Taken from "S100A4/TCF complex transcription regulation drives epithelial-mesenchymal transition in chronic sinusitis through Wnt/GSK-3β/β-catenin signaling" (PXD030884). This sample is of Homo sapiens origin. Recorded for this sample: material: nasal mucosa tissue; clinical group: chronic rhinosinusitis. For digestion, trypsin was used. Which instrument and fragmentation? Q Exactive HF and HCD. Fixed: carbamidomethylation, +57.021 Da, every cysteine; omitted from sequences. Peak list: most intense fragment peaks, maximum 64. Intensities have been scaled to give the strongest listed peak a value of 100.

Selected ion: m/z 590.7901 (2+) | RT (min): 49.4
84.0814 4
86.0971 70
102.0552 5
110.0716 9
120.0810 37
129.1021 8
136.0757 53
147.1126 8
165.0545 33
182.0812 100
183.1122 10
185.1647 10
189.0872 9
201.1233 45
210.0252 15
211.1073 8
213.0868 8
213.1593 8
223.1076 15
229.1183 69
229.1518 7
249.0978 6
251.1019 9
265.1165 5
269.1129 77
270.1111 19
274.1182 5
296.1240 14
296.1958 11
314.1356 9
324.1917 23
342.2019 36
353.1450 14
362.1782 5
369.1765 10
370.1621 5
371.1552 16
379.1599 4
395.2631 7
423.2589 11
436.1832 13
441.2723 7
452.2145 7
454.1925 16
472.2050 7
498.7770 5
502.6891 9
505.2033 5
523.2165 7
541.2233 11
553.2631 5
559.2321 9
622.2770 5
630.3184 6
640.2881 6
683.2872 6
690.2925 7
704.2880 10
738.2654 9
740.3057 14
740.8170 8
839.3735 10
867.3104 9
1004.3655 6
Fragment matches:
y1 +Y: 182.0812
y2 +S: 269.1129
y3 +T: 370.1621
y6 +PDT: 683.2872
y7 +G: 740.3057
y8 +V: 839.3735
b2 +EV: 229.1183
b3 +I: 342.2019
b4 +V: 441.2723
y2-H2O: 251.1019
b2-H2O: 211.1073
b3-H2O: 324.1917
b4-H2O: 423.2589
a1: 102.0552
a2: 201.1233
internal VI-CO: 185.1647
internal TS: 189.0872
internal PD: 213.0868
internal VI: 213.1593
internal PDT-H2O: 296.1240
internal PDT: 314.1356
internal VGPD: 369.1765
internal GPDT: 371.1552
immonium L/I: 86.0971
immonium Y: 136.0757
Interpretation: EVIVGPDTTSY
Confidence in the match: very high
PTMs: none
Precursor mass error: -0.2 ppm
Matched intensity: 62%
Cleavages seen: 7 of 10
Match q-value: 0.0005
Observed mass: 1179.566 Da
Termini: one end was not made by the enzyme